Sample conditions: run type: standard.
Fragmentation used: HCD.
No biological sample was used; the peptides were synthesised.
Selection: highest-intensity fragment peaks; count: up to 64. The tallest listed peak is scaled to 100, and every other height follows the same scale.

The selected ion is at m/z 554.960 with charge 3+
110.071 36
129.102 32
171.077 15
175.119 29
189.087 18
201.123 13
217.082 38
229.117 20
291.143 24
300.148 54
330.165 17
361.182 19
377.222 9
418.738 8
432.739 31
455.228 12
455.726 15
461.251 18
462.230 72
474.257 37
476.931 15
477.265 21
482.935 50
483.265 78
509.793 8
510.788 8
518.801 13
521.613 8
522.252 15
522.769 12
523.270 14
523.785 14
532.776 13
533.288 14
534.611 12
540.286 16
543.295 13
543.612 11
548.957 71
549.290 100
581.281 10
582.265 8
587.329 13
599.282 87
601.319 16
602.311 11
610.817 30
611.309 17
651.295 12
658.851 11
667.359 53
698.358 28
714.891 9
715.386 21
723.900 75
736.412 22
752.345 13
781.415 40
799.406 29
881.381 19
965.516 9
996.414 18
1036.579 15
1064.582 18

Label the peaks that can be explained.
110.071 (H immonium), 175.119 (y1), 189.087 (a2), 201.123 (internal TV), 217.082 (b2), 229.117 (internal DL), 291.143 (y5-H2O 2+), 300.148 (y5 2+), 330.165 (b3), 361.182 (y3), 432.739 (b7 2+), 455.228 (y8-H2O 2+), 455.726 (y8-NH3 2+), 462.230 (y4), 474.257 (b8-H2O 2+), 482.935 (y12 3+), 483.265 (b8 2+), 523.270 (internal RHQT), 523.785 (b9-H2O 2+), 548.957 (precursor-H2O 3+), 549.290 (precursor-NH3 3+), 581.281 (y5-H2O), 582.265 (y5-NH3), 601.319 (b10 2+), 610.817 (y10 2+), 658.851 (y11-NH3 2+), 667.359 (y11 2+), 698.358 (y6), 714.891 (y12-H2O 2+), 715.386 (y12-NH3 2+), 723.900 (y12 2+), 736.412 (b6), 781.415 (y13 2+), 799.406 (y7), 965.516 (b8), 1064.582 (b9)

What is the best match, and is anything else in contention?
{"TDLIRHQTVHTGER": "99%"}